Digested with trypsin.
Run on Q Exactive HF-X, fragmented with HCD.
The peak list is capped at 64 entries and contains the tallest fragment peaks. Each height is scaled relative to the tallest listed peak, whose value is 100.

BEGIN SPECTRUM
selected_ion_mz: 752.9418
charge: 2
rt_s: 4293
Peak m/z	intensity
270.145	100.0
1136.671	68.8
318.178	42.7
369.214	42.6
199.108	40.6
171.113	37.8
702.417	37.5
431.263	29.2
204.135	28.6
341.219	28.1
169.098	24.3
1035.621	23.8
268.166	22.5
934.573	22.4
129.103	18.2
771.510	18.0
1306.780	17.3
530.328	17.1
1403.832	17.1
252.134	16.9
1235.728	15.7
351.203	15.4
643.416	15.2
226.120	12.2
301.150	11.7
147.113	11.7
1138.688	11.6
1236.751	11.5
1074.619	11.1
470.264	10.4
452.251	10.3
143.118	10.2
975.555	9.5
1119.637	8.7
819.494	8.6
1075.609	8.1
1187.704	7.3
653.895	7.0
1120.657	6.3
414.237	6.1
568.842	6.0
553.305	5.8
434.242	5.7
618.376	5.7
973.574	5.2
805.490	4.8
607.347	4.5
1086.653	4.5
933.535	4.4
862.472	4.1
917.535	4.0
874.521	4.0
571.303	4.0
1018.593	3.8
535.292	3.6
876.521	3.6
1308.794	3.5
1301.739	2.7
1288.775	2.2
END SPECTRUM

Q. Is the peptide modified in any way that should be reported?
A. Negative.

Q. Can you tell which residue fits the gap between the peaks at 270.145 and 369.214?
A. The gap equals 99.069 and corresponds to valine (V), which has a residue mass of 99.068.

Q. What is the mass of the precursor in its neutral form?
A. 1503.869 Da, calculated as (m/z − 1.00728) × 2.

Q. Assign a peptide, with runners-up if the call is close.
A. TPAVTTYKLVINGK, 99%

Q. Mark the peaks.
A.
mz,ion
270.145,b3
1136.671,y10
318.178,y3
369.214,b4
199.108,b2
171.113,a2
702.417,y13(2+)
431.263,y4
204.135,y2
341.219,a4
169.098,PA internal
1035.621,y9
268.166,PAV internal
934.573,y8
129.103,y1-H2O
771.510,y7
1306.780,y12
530.328,y5
1403.832,y13
252.134,b3-H2O
1235.728,y11
351.203,b4-H2O
643.416,y6
301.150,y3-NH3
147.113,y1
1074.619,b10
470.264,b5
452.251,b5-H2O
975.555,b9
1119.637,y10-NH3
1187.704,b11
653.895,y12(2+)
414.237,y4-NH3
568.842,y10(2+)
553.305,b6-H2O
618.376,y11(2+)
862.472,b8
1018.593,y9-NH3
1301.739,b12
1288.775,y12-H2O

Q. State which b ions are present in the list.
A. b2, b3, b4, b5, b8, b9, b10, b11 and b12.

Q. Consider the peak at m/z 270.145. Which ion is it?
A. For m/z 270.145, the assignment is b3: the first 3 residues (TPA), charge 1+.

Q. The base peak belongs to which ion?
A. Ion: b3. m/z: 270.145. Corresponds to the first 3 residues (TPA), charge 1+.

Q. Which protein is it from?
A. Immunoglobulin G-binding protein G (spg, P06654, Streptococcus sp.), residues 293 to 306.